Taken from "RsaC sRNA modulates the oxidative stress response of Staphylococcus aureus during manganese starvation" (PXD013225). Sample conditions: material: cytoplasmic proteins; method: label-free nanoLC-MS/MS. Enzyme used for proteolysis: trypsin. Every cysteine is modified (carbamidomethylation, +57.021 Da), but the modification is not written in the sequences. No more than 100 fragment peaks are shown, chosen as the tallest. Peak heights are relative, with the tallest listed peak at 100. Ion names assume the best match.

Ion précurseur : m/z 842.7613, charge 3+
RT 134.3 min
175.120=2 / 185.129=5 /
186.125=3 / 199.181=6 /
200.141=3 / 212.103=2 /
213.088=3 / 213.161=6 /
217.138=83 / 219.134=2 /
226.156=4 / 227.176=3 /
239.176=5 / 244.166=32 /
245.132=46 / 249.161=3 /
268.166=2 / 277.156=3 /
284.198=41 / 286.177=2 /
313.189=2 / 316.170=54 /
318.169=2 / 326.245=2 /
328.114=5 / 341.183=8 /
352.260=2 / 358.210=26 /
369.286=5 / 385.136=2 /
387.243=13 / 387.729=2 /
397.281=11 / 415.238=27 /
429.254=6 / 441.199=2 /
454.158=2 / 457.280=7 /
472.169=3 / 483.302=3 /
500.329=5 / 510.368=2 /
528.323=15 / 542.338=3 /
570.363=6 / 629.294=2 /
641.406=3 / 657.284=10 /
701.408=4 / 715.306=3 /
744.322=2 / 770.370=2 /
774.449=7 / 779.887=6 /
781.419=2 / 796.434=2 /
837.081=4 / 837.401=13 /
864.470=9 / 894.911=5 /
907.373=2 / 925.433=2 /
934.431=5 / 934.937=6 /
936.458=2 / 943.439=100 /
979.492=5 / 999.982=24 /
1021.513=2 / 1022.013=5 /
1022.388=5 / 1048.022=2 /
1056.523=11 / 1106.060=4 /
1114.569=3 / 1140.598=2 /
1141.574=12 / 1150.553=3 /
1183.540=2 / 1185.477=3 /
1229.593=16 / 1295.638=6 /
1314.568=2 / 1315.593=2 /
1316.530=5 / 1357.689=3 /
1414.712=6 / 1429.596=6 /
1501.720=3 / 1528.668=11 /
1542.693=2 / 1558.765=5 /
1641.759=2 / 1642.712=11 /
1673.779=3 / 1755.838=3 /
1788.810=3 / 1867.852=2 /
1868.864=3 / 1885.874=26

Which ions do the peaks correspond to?
244.166 = y2 | 358.210 = y3 | 457.280 = y4 | 570.363 = y5 | 701.408 = y6 | 864.470 = y7 | 979.492 = y8 | 1229.593 = y10 | 1357.689 = y11 | 1414.712 = y12 | 1558.765 = y14 | 779.887 = y14^2 | 1673.779 = y15 | 837.401 = y15^2 | 1788.810 = y16 | 894.911 = y16^2 | 1885.874 = y17 | 943.439 = y17^2 | 999.982 = y18^2 | 1056.523 = y19^2 | 1106.060 = y20^2 | 1141.574 = y21^2 | 245.132 = b2 | 316.170 = b3 | 415.238 = b4 | 528.323 = b5 | 641.406 = b6 | 226.156 = y2-H2O | 341.183 = y3-NH3 | 1867.852 = y17-H2O | 934.431 = y17-H2O^2 | 217.138 = a2 | 387.243 = a4 | 500.329 = a5 | 837.081 = precursor-NH3^3 | 185.129 = int IA | 186.125 = int GK | 199.181 = int LI-CO | 212.103 = int NP | 213.088 = int PD | 213.161 = int VL | 227.176 = int LI | 284.198 = int IAV | 326.245 = int VLI | 328.114 = int PDD | 385.136 = int PDDG | 397.281 = int IAVL | 441.199 = int IPDD | 472.169 = int PDDGS | 934.937 = y17-H2O^2 iso1 | 1868.864 = y17-H2O iso1

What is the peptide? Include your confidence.
MIAVLIPDDGSGKSYDYMLVNPK
Conf.: confident, 99%
Other candidates: nothing close

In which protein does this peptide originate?
Peptide deformylase (def, P68826), residues 72 to 94 (other genes whose proteins hold it: 3).